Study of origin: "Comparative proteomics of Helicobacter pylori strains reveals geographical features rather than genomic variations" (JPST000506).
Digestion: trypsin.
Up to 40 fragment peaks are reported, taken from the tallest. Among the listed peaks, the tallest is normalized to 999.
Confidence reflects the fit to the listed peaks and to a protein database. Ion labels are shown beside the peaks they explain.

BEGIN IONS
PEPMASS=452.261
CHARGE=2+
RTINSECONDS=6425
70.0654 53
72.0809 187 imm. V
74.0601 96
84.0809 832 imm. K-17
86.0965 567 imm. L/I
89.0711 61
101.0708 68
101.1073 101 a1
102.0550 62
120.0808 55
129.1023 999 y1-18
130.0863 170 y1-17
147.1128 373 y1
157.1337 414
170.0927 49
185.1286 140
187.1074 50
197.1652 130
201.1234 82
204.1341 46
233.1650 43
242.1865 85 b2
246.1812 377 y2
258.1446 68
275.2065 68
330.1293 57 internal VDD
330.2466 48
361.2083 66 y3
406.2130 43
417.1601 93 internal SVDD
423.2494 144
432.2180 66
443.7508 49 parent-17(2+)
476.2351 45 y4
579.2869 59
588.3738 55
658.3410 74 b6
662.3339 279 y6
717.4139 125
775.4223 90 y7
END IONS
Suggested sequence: KISVDDVK [very high, 99%]
Modifications: none
Monoisotopic mass: 902.5073 Da
Matched intensity: 69%
Backbone bonds with an ion: 6 of 7
Neutral mass: 902.507 Da
Order taken from the database: S3-V4